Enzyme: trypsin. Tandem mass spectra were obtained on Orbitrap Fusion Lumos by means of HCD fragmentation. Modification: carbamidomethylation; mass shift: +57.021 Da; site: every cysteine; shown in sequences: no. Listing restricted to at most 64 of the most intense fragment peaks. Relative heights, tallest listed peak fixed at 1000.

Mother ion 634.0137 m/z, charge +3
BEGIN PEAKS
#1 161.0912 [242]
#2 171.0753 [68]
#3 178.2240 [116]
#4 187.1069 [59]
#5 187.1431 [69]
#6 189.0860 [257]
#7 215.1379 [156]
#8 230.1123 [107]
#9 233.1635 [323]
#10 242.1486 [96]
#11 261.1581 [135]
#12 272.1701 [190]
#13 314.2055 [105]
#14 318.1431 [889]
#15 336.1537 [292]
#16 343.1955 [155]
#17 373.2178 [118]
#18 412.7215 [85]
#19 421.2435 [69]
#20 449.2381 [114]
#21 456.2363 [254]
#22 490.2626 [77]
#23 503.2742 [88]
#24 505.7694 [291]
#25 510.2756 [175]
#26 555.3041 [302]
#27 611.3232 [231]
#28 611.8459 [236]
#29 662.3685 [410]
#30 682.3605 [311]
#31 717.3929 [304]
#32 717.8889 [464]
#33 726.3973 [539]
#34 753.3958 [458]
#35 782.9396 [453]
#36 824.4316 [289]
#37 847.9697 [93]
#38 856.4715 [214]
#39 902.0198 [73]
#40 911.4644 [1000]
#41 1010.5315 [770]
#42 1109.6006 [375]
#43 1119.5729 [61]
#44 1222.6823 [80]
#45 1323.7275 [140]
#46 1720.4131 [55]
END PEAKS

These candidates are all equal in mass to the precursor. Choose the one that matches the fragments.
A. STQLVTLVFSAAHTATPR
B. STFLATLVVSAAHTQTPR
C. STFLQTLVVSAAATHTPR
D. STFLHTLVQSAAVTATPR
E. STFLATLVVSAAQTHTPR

Which one? C, STFLQTLVVSAAATHTPR. Compare the matched b and y ions: 10 for A, 8 for B, 24 for C, 8 for D and 10 for E.

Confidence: 0.99
Identified fragments: 161.0912 a2 | 171.0753 b2-H2O | 187.1069 int(VS) | 187.1431 int(TL-CO) | 189.0860 b2 | 215.1379 int(TL) | 230.1123 int(QT) | 233.1635 int(FL-CO) | 242.1486 int(LQ) | 261.1581 int(FL) | 272.1701 y2 | 314.2055 int(TLV) | 318.1431 b3-H2O | 336.1537 b3 | 343.1955 int(LQT) | 373.2178 y3 | 412.7215 y8 2+ | 421.2435 a4 | 449.2381 b4 | 456.2363 y9 2+ | 490.2626 int(TFLQ) | 505.7694 y10 2+ | 510.2756 y4 | 555.3041 y11 2+ | 611.3232 y5 | 611.8459 y12 2+ | 662.3685 y13 2+ | 682.3605 y6 | 717.3929 y14-H2O 2+ | 717.8889 y14-NH3 2+ | 726.3973 y14 2+ | 753.3958 y7 | 782.9396 y15 2+ | 824.4316 y8 | 856.4715 y16 2+ | 911.4644 y9 | 1010.5315 y10 | 1109.6006 y11 | 1222.6823 y12 | 1323.7275 y13